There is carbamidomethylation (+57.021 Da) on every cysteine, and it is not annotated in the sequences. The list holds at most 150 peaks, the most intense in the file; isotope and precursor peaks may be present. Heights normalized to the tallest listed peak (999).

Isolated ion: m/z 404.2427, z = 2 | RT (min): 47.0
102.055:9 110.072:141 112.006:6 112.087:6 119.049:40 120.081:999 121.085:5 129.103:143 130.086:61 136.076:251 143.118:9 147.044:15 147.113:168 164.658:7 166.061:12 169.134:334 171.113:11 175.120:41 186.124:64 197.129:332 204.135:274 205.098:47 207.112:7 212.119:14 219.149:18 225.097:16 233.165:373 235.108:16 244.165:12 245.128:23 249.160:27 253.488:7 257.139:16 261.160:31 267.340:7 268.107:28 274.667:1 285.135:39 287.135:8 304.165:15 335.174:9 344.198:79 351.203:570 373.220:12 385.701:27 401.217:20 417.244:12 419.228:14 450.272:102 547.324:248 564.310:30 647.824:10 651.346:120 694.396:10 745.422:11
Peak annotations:
- 147.113: y1 +K
- 204.135: y2 +G
- 351.203: y3 +F
- 450.272: y4 +V
- 547.324: y5 +P
- 694.396: y6 +F
- 261.160: b2 +IF
- 129.103: y1-18
- 130.086: y1-17
- 186.124: y2-18
- 233.165: a2
- 169.134: internal PV-28
- 197.129: internal PV
- 205.098: internal FG
- 245.128: internal FP
- 304.165: internal VFG
- 344.198: internal FPV
- 401.217: internal PVFG
- 120.081: immonium F
- 121.085: immonium F isotope
Top hit: IFPVFGK
P(correct): 99%
Lower-ranked matches: none
Precursor mass error: +2.2 ppm
Intensity explained: 79%
Backbone bonds with an ion: 6 of 6
Precursor neutral mass: 806.471 Da
Residues whose order the peaks leave open: none

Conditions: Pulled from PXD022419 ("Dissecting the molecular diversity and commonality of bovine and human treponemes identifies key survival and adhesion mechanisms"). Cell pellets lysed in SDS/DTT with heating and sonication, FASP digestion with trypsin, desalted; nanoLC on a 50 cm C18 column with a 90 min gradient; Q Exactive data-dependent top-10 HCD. Experimental condition: organism: Treponema pedis; material: cell pellet. The digestion used trypsin. What were the spectra measured on? Q Exactive.